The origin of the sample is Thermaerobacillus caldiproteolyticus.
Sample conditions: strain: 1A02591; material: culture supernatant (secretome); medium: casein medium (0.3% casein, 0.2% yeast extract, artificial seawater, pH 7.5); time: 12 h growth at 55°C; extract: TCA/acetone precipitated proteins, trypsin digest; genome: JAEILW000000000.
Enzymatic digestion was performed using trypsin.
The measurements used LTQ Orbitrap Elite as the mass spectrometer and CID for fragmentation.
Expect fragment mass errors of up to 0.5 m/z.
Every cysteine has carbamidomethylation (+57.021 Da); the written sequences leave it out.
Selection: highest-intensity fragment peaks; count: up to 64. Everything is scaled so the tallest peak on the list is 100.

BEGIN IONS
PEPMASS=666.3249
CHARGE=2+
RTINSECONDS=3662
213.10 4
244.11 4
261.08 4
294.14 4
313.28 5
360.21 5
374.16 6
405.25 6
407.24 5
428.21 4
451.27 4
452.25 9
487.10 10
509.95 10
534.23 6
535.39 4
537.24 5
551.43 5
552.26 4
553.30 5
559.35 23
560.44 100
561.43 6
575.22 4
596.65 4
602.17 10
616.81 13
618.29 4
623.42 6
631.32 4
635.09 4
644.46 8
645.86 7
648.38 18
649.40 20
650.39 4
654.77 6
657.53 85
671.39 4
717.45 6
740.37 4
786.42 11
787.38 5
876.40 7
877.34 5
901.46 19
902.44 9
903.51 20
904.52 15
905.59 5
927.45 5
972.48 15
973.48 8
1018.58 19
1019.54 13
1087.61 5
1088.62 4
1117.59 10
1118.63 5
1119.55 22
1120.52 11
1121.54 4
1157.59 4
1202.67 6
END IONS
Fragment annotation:
m/z 405.25: y3
m/z 534.23: y4
m/z 671.39: y5
m/z 786.42: y6
m/z 901.46: y7
m/z 451.27: y7^2
m/z 972.48: y8
m/z 487.10: y8^2
m/z 1119.55: y9
m/z 560.44: y9^2
m/z 616.81: y10^2
m/z 213.10: b2
m/z 360.21: b3
m/z 927.45: b8
m/z 1157.59: b10
m/z 657.53: precursor-H2O^2
m/z 787.38: y6 iso1
m/z 902.44: y7 iso1
m/z 973.48: y8 iso1
m/z 1120.52: y9 iso1
Match: VLFADDHEMVR
Confidence: 0.99
PTMs: none; Chemical formula: C58H90N16O18S; Share of listed intensity explained: 51%; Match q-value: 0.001; Protein match: NarL family two-component system response regulator LiaR (HNR31_001162, A0A7V9Z5E7); Protein positions: 4-14; Protein's organism: Thermaerobacillus caldiproteolyticus; Observed mass: 1330.635 Da; Residues whose order the peaks leave open: M9-V10